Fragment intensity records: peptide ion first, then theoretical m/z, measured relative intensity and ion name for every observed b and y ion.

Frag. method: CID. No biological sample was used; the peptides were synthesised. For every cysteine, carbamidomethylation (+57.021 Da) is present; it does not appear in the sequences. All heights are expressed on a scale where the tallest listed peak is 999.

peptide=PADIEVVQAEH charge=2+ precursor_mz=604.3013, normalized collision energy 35
284.124=729(b3) 285.119=90(y2) 341.680=30(y6^2) 356.156=10(y3) 397.208=280(b4)
406.201=10(y7^2) 484.215=809(y4) 520.256=30(y9^2) 526.251=470(b5) 555.775=60(y10^2)
583.283=729(y5) 625.319=549(b6) 682.352=709(y6) 724.388=490(b7) 811.394=999(y7)
924.479=470(y8) 1039.505=559(y9) 1110.543=120(y10)

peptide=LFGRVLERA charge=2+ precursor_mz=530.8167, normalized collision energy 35
246.156=270(y2) 261.160=50(b2) 287.179=10(b5^2) 318.181=30(b3) 343.721=30(b6^2)
372.230=20(y6^2) 375.199=60(y3) 400.741=80(y7^2) 408.242=20(b7^2) 474.282=210(b4)
486.293=999(b8^2) 488.283=100(y4) 573.351=60(b5) 587.351=190(y5) 686.435=70(b6)
743.452=60(y6) 800.474=20(y7) 815.477=460(b7)

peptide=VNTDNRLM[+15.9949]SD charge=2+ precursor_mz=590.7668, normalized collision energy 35
214.119=309(b2) 221.077=309(y2) 315.166=95(b3) 368.112=309(y3) 430.193=214(b4)
481.196=619(y4) 484.211=262(y8^2) 524.248=666(b9^2) 541.233=380(y9^2) 544.236=71(b5)
637.297=95(y5) 700.337=333(b6) 751.340=452(y6) 813.421=523(b7) 866.367=380(y7)
960.457=714(b8) 967.415=999(y8) 1081.458=95(y9)

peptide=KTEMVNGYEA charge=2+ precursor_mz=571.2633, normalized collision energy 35
219.098=70(y2) 359.193=40(b3) 380.687=60(b7^2) 382.161=40(y3) 439.182=110(y4)
462.218=90(b8^2) 490.233=110(b4) 526.740=999(b9^2) 553.225=589(y5) 589.301=360(b5)
652.294=70(y6) 703.344=110(b6) 760.366=70(b7) 783.334=40(y7) 912.377=20(y8)
923.429=430(b8) 1013.424=90(y9) 1052.472=80(b9)

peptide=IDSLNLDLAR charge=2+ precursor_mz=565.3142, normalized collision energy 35
175.119=39(y1) 229.118=313(b2) 246.156=137(y2) 316.150=137(b3) 359.240=215(y3)
429.234=98(b4) 451.259=118(y8^2) 474.267=823(y4) 508.772=59(y9^2) 543.277=196(b5)
587.351=470(y5) 656.361=137(b6) 701.394=999(y6) 771.388=78(b7) 814.478=137(y7)
884.472=59(b8) 901.510=842(y8) 955.509=59(b9) 1016.537=137(y9)

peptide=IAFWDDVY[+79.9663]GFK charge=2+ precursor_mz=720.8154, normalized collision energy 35
332.197=60(b3) 351.203=50(y3) 518.276=60(b4) 555.221=30(y8^2) 594.232=120(y4)
628.755=999(y9^2) 633.303=60(b5) 664.273=80(y10^2) 693.301=60(y5) 748.330=10(b6)
808.328=160(y6) 847.398=30(b7) 923.355=430(y7) 1090.428=50(b8) 1109.434=370(y8)
1256.502=190(y9) 1294.518=40(b10) 1327.539=30(y10)

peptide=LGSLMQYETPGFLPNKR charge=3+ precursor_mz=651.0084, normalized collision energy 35
258.145=50(b3) 314.200=50(y5^2) 371.229=40(b4) 416.245=10(y7^2) 464.772=200(y8^2)
502.269=40(b5) 514.310=90(y4) 515.296=140(y9^2) 579.817=110(y10^2) 627.394=40(y5)
630.328=60(b6) 661.349=190(y11^2) 725.378=729(y12^2) 774.462=30(y6) 790.898=999(y13^2)
793.391=30(b7) 831.484=20(y7) 847.440=230(y14^2) 890.956=320(y15^2) 919.467=350(y16^2)
922.434=20(b8) 928.536=60(y8) 1023.482=10(b9) 1029.584=10(y9)

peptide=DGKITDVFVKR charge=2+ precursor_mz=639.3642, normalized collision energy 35
301.151=90(b3) 303.214=40(y2) 324.713=30(y5^2) 402.282=60(y3) 414.235=290(b4)
489.293=90(y8^2) 515.282=80(b5) 549.351=170(y4) 553.340=170(y9^2) 581.851=969(y10^2)
630.309=539(b6) 648.419=370(y5) 729.378=50(b7) 763.446=230(y6) 864.494=999(y7)
876.446=30(b8) 975.515=50(b9) 977.578=529(y8) 1103.609=60(b10)

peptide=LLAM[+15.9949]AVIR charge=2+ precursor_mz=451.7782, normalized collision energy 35
175.119=50(y1) 227.175=220(b2) 288.203=80(y2) 298.213=50(b3) 338.694=260(y6^2)
387.271=60(y3) 395.236=110(y7^2) 445.248=40(b4) 458.309=100(y4) 516.285=30(b5)
605.344=140(y5) 615.353=80(b6) 676.381=999(y6) 728.438=60(b7) 789.465=40(y7)

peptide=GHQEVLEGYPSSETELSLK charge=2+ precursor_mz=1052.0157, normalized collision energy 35
347.229=30(y3) 452.189=40(b4) 551.257=80(b5) 599.280=10(b11^2) 655.827=10(y12^2)
664.341=110(b6) 690.403=30(y6) 776.891=30(y14^2) 793.384=260(b7) 819.446=20(y7)
822.363=20(b15^2) 850.405=90(b8) 906.478=50(y8) 978.963=30(b18^2) 993.510=20(y9)
1013.469=759(b9) 1023.505=30(y18^2) 1090.563=999(y10) 1197.553=30(b11) 1253.626=170(y11)
1284.585=10(b12) 1310.647=420(y12) 1413.628=10(b13) 1439.690=210(y13) 1514.676=20(b14)
1552.774=180(y14) 1643.718=20(b15) 1651.843=40(y15) 1756.802=40(b16) 1780.885=40(y16)
1843.834=10(b17) 1908.944=10(y17)

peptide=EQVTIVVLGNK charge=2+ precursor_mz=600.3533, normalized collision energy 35
258.108=60(b2) 261.156=30(y2) 318.177=270(y3) 357.177=40(b3) 422.269=170(y8^2)
431.261=440(y4) 458.225=10(b4) 471.803=80(y9^2) 530.330=480(y5) 535.832=170(y10^2)
571.309=60(b5) 629.398=999(y6) 670.377=40(b6) 742.482=310(y7) 769.445=40(b7)
843.530=509(y8) 882.529=50(b8) 939.551=10(b9) 942.598=240(y9) 1053.594=20(b10)

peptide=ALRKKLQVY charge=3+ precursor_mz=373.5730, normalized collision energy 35
182.081=260(y1) 281.150=20(y2) 355.755=20(b6^2) 419.785=60(b7^2) 469.325=999(b4)
524.337=30(y8^2)